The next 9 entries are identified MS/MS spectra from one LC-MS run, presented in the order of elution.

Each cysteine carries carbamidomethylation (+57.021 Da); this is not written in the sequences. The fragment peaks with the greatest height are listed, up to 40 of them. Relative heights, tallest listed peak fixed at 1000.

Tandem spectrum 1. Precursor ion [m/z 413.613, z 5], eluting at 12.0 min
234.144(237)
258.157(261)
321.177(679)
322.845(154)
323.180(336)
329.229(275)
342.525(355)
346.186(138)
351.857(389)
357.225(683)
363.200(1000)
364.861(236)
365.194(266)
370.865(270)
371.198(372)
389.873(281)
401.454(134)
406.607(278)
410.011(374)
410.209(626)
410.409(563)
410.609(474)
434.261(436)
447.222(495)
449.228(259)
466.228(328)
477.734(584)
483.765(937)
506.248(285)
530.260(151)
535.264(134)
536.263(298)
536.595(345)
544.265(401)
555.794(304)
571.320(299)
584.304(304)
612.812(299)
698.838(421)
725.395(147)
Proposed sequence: RTVTHRTNSGGGDGPHISSK
Chance of being right: 99%
Molecular formula: C83H138N32O30; Species: Homo sapiens
Annotation: y2 = 234.144, b2 = 258.157, y3 = 321.177, b8+++ = 322.845, a3 = 329.229, b9+++ = 351.857, b3 = 357.225, y7++ = 363.200, b10+++ = 370.865, b10+++ 13C = 371.198, b11+++ = 389.873, p-H2O^5 = 410.011, p-NH3^5 = 410.209, p-NH3^5 13C = 410.409, p-NH3^5 13C2 = 410.609, y4 = 434.261, b13+++ = 447.222, y9++ = 449.228, b14+++ = 466.228, y10++ = 477.734, b8++ = 483.765, y11++ = 506.248, y16+++ = 536.263, y16+++ 13C = 536.595, b16+++ = 544.265, b10++ = 555.794, y5 = 571.320, b11++ = 584.304, b12++ = 612.812, b14++ = 698.838, y7 = 725.395

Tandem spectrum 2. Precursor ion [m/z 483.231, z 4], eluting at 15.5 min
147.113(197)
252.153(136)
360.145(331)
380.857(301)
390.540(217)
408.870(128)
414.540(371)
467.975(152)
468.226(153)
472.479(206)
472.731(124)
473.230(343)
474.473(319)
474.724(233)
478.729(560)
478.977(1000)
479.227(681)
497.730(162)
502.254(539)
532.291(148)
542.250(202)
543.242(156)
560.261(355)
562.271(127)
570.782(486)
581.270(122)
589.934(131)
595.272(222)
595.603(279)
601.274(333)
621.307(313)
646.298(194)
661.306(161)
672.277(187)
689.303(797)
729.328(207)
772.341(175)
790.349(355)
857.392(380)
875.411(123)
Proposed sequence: [+43.0058]-RCLSETHGEREPCKK
Chance of being right: 99%
Molecular formula: C76H128N28O27S2; Species: Homo sapiens
Annotation: y1 = 147.113, b2 = 360.145, y9+++ = 380.857, y10+++ = 414.540, b3 = 473.230, p-H2O++++ = 478.729, p-NH3++++ = 478.977, p-NH3++++ 13C = 479.227, y8++ = 502.254, y4 = 532.291, b4-H2O = 542.250, b4 = 560.261, y9-NH3++ = 562.271, y9++ = 570.782, b14+++ = 595.272, b14+++ 13C = 595.603, y10++ = 621.307, a5 = 661.306, b5-NH3 = 672.277, b5 = 689.303, b6-H2O = 772.341, b6 = 790.349, y14-NH3++ = 857.392

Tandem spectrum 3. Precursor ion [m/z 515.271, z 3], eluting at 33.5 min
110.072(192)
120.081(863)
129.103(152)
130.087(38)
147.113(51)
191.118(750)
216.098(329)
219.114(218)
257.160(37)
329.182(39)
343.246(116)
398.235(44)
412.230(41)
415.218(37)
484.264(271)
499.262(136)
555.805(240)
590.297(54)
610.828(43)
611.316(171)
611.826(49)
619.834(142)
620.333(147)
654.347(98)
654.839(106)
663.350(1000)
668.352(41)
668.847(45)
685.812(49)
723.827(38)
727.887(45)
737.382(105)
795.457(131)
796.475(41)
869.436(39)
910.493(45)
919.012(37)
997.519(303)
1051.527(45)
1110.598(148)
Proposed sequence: AFSQISDLNRHQK
Chance of being right: 99%
Molecular formula: C66H106N22O21; Species: Homo sapiens
Annotation: imm. H = 110.072, imm. F = 120.081, y1-H2O = 129.103, y1-NH3 = 130.087, y1 = 147.113, a2 = 191.118, int SQ = 216.098, b2 = 219.114, y2-H2O = 257.160, int SQI = 329.182, y6++ = 398.235, y3 = 412.230, y8++ = 499.262, y9++ = 555.805, y10-H2O++ = 610.828, y10-NH3++ = 611.316, y10++ = 619.834, y10++ 13C = 620.333, y11-H2O++ = 654.347, y11-NH3++ = 654.839, y11++ = 663.350, y12-H2O++ = 727.887, y6 = 795.457, y7 = 910.493, y8 = 997.519, y9 = 1110.598

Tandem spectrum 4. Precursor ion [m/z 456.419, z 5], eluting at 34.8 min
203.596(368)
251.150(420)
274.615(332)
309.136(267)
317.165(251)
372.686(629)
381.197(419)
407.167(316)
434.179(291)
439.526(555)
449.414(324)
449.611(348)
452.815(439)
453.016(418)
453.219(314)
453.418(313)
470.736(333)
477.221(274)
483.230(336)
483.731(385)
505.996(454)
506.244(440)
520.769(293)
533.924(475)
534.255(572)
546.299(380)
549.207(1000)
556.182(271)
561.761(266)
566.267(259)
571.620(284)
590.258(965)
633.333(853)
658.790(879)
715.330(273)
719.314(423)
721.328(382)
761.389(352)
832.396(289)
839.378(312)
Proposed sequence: QEGHNLGLLHGDMDQSERNK
Chance of being right: 90%
Molecular formula: C92H148N32O34S; Species: Homo sapiens
Annotation: int LH = 251.150, b5-H2O++ = 274.615, y5++ = 317.165, y6-NH3++ = 372.686, y6++ = 381.197, b4-H2O = 434.179, y11+++ = 439.526, p-H2O^5 = 452.815, p-NH3^5 = 453.016, p-NH3^5 13C = 453.219, p-NH3^5 13C2 = 453.418, y12+++ = 477.221, y14+++ = 533.924, y14+++ 13C = 534.255, y4 = 546.299, b5-NH3 = 549.207, y15+++ = 571.620, y10++ = 590.258, y5 = 633.333, y11++ = 658.790, y12++ = 715.330, b7-NH3 = 719.314, y6 = 761.389, b8-NH3 = 832.396

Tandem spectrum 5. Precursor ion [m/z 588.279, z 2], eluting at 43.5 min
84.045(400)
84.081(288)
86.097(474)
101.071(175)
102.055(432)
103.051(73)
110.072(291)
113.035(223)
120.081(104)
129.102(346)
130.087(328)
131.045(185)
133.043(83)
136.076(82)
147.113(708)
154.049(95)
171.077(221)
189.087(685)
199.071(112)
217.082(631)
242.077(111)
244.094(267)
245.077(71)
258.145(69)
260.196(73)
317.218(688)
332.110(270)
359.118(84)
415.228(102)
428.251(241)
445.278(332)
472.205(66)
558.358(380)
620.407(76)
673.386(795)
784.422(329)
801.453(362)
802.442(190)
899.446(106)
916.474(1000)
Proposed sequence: [+43.0058]-SEDQDLQGLK
Chance of being right: 99%
Molecular formula: C47H78N14O21; Species: Homo sapiens
Annotation: imm. E-H2O = 84.045, imm. K-NH3 = 84.081, imm. L/I = 86.097, imm. Q = 101.071, imm. E = 102.055, a1 = 103.051, y1-H2O = 129.102, y1-NH3 = 130.087, b1 = 131.045, y1 = 147.113, int ED-CO = 217.082, b2-H2O = 242.077, int DQ = 244.094, int ED = 245.077, y2 = 260.196, y3 = 317.218, int DQD = 359.118, y4-NH3 = 428.251, y4 = 445.278, int DQDL = 472.205, y5 = 558.358, y6 = 673.386, y7-NH3 = 784.422, y7 = 801.453, y8-NH3 = 899.446, y8 = 916.474

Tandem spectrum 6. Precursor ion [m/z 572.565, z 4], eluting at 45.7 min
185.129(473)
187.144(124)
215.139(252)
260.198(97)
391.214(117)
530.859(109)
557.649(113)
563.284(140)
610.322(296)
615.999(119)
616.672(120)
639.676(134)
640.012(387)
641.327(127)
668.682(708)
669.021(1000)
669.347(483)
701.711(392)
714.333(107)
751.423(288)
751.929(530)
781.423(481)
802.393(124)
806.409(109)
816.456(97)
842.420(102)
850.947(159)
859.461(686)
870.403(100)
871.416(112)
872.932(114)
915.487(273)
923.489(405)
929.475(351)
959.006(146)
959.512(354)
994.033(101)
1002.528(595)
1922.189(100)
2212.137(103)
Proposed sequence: LAVSAQSEPARVQCRQVFLK
Chance of being right: 90%
Molecular formula: C99H167N31O29S; Species: Homo sapiens
Annotation: b2 = 185.129, y2 = 260.198, y15+++ = 615.999, y16+++ = 639.676, y17+++ = 668.682, y17+++ 13C = 669.021, y18+++ = 701.711, y12++ = 751.423, y14-NH3++ = 850.947, y14++ = 859.461, y15++ = 923.489, y16++ = 959.006, y17++ = 1002.528

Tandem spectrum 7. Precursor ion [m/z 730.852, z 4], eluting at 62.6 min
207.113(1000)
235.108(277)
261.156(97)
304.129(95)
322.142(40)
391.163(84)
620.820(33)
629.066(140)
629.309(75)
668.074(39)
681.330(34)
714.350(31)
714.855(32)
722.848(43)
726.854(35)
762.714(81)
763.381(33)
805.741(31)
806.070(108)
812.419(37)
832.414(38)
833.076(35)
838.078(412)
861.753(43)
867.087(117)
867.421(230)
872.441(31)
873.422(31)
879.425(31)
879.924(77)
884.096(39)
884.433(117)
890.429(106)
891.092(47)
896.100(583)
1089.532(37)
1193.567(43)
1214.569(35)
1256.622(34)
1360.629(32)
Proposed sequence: SFSSPENFQRQAVMNSALRQMSYGGK
Chance of being right: 90%
Molecular formula: C124H194N38O40S2; Species: Homo sapiens
Annotation: a2 = 207.113, b2 = 235.108, y3 = 261.156, b3-H2O = 304.129, b3 = 322.142, b4-H2O = 391.163, y20+++ = 762.714, y21+++ = 805.741, b22+++ = 833.076, y22+++ = 838.078, y23+++ = 867.087, y23+++ 13C = 867.421, y24+++ = 896.100, y22++ = 1256.622

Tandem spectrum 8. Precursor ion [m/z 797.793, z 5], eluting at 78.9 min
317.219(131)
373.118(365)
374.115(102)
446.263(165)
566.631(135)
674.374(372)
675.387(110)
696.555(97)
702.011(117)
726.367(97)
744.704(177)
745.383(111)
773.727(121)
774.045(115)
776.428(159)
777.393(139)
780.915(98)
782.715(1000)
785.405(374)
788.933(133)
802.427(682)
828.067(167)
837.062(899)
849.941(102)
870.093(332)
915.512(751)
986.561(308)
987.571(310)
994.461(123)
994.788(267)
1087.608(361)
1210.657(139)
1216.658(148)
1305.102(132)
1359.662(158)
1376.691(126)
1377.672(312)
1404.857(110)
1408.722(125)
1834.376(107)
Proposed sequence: DNIRLRSSPSFSSLHYQDAGNYVCETALQEVEGLK selected as M+1
Chance of being right: 85%
Molecular formula: C171H267N49O59S; Species: Homo sapiens
Annotation: y3 = 317.219, y4 = 446.263, b15+++ = 566.631, y6 = 674.374, b18+++ = 702.011, b20+++ = 744.704, b14++ = 780.915, b21+++ = 782.715, y7-NH3 = 785.405, y7 = 802.427, b22+++ = 837.062, b23+++ = 870.093, y8 = 915.512, y9 = 986.561, y9 13C = 987.571, y10 = 1087.608, y11 = 1216.658, y12-NH3 = 1359.662, y12 = 1376.691, b32++ = 1834.376

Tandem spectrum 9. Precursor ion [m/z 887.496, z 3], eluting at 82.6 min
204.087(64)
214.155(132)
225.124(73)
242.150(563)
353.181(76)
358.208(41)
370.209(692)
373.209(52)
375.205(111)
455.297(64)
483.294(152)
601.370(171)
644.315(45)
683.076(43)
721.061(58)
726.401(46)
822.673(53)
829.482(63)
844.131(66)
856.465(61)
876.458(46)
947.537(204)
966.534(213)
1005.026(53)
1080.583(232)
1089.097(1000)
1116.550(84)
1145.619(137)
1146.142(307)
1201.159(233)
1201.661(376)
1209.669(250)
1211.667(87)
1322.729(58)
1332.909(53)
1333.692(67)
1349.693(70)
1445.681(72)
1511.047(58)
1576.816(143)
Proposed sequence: LQQLPADFGRLVNLQHLDLLNNK selected as M+1
Chance of being right: 90%
Molecular formula: C119H195N35O34; Species: Homo sapiens
Annotation: a2 = 214.155, b2-NH3 = 225.124, b2 = 242.150, b3-NH3 = 353.181, b3 = 370.209, a4 = 455.297, b4 = 483.294, y5 = 601.370, int PADFGR = 644.315, y7 = 829.482, y16++ = 947.537, y8 = 966.534, y19-NH3++ = 1080.583, y19++ = 1089.097, y21-NH3++ = 1201.159, y21-NH3++ 13C = 1201.661, y21++ = 1209.669

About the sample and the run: The sample comes from Homo sapiens. The sample was digested using trypsin. The peptide ions were fragmented by HCD.